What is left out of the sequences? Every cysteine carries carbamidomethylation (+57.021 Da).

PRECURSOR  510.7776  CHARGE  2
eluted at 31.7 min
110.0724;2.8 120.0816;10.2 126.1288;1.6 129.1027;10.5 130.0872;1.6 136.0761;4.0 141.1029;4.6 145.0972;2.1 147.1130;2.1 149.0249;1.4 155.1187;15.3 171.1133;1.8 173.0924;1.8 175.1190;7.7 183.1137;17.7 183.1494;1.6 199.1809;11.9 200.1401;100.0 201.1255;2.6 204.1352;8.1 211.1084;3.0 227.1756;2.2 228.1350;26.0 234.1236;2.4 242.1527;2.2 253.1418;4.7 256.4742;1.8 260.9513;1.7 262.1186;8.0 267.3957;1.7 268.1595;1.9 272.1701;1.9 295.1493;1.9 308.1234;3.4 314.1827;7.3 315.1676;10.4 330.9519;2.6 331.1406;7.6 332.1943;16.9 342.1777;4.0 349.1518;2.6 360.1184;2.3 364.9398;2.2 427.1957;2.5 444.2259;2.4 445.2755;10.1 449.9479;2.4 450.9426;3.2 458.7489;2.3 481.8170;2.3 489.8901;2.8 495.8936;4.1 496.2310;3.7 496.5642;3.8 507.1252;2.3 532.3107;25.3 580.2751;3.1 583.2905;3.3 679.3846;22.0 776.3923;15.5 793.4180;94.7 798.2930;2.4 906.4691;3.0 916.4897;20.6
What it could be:
1. NINFSLQGK (very high, 99%)
Modifications: none | Explained intensity: 73% | Source protein: Carbonic anhydrase-related protein 10 (CA10, Q9NS85) | Precursor neutral mass: 1019.541 Da | Residues the ladder does not order: N1-I2
Identified fragments:
imm(F)	120.0816
y1-H2O	129.1027
y1-NH3	130.0872
y1	147.1130
internal SL-H2O	183.1137
a2	200.1401
internal SL	201.1255
y2	204.1352
b2-NH3	211.1084
b2	228.1350
internal NF-CO	234.1236
internal LQ	242.1527
internal NF	262.1186
a3	314.1827
y3-NH3	315.1676
internal NFS-H2O	331.1406
y3	332.1943
b3	342.1777
internal NFS	349.1518
y4	445.2755
y5	532.3107
y6	679.3846
y7-NH3	776.3923
y7	793.4180

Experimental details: The biological material was derived from Homo sapiens. Peptides were fragmented with HCD.